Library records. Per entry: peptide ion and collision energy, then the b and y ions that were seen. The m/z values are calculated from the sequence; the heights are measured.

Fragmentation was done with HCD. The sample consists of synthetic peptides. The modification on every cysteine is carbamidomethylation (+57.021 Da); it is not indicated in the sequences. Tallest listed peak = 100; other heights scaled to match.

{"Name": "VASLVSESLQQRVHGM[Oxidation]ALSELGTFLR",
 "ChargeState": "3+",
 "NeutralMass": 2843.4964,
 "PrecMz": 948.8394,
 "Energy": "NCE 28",
 "x": [171.113,175.119,258.145,371.229,470.297,649.857,724.372,767.920,851.956,922.499,962.009,980.015,1005.525,1035.583,1080.073,1188.110,1205.623,1237.645],
 "rel": [23,25,51,51,18,13,21,26,23,41,24,23,17,19,46,100,39,43],
 "ion": ["b2+","y1+","b3+","b4+","b5+","b12++","y13++","b14++","y15++","y8+","b18++","y17++","b19++","y9+","y19++","y21++","b23++","y22++"]}

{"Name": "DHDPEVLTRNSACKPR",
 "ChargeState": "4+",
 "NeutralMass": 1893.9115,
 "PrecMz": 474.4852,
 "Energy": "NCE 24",
 "x": [175.119,253.093,272.172,280.652,297.611,368.120,400.267,401.552,422.202,434.575,509.940,545.283,548.283,560.297,589.283,594.215,601.825,632.799,651.359,668.318,693.284,715.880],
 "rel": [7,62,27,8,7,51,11,18,4,39,100,68,100,39,51,48,95,17,47,18,24,14],
 "ion": ["y1+","b2+","y2+","y4++","b5++","b3+","y3+","y10+++","b11+++","y11+++","y13+++","y9++","y14+++","y4+","b10++","b5+","y10++","b11++","y11++","b12++","b6+","y12++"]}

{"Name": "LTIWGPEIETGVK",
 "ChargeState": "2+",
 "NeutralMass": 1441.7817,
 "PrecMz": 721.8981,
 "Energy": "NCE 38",
 "x": [147.113,215.139,246.181,303.203,404.250,436.740,514.302,533.293,571.324,646.377,775.420,872.472,929.494,1115.573,1228.657],
 "rel": [15,43,4,14,56,17,7,39,7,30,9,52,100,42,7],
 "ion": ["y1+","b2+","y2+","y3+","y4+","y8++","b4+","y5+","b5+","y6+","y7+","y8+","y9+","y10+","y11+"]}

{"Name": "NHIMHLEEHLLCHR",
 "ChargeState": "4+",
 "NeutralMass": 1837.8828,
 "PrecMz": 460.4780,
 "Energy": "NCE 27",
 "x": [175.119,252.109,312.178,317.150,349.692,365.193,402.873,418.873,472.209,492.240,496.234,502.735,529.934,547.264,571.264,575.621,585.293,603.806,627.806,672.336,698.377,764.363,1004.462],
 "rel": [100,13,5,12,15,7,6,5,44,11,9,5,13,24,37,7,41,27,9,6,9,7,8],
 "ion": ["y1+","b2+","y2+","b5++","y5++","b3+","y9+++","b10+++","y3+","y11+++","b4+","b8++","y12+++","y8++","b9++","y13+++","y4+","y9++","b10++","y10++","y5+","b12++","b8+"]}

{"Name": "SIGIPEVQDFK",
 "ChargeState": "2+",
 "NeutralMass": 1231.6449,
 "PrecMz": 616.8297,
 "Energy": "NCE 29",
 "x": [147.113,201.123,258.145,294.181,371.229,409.208,431.719,488.261,537.267,636.335,765.378,862.430,975.515,1032.536],
 "rel": [1,19,47,4,6,2,11,1,3,6,2,100,1,19],
 "ion": ["y1+","b2+","b3+","y2+","b4+","y3+","y7++","y8++","y4+","y5+","y6+","y7+","y8+","y9+"]}

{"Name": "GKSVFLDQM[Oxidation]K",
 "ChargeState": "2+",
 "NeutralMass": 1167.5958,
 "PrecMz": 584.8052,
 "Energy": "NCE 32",
 "x": [147.113,186.124,273.156,294.148,372.224,374.205,399.197,422.207,511.752,519.293,537.234,556.294,650.318,747.404,797.386,875.462,896.455,983.487,1022.498],
 "rel": [8,100,20,16,18,1,1,14,1,4,28,5,28,6,57,2,21,51,1],
 "ion": ["y1+","b2+","b3+","y2+","b4+","b7++","y6++","y3+","b9++","b5+","y4+","y9++","y5+","b7+","y6+","b8+","y7+","y8+","b9+"]}

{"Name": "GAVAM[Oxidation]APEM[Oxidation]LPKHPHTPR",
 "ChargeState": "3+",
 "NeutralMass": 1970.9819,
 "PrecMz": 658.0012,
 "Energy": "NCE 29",
 "x": [129.066,175.119,228.134,272.172,299.171,446.207,485.272,517.244,607.331,615.332,679.854,728.380,744.390,763.898,837.416,872.935,922.469,969.538],
 "rel": [2,4,26,3,14,7,3,6,20,12,3,100,7,73,35,39,4,12],
 "ion": ["b2+","y1+","b3+","y2+","b4+","b5+","y8++","b6+","y5+","y10++","y11++","y12++","y6+","y13++","y14++","y15++","y16++","y8+"]}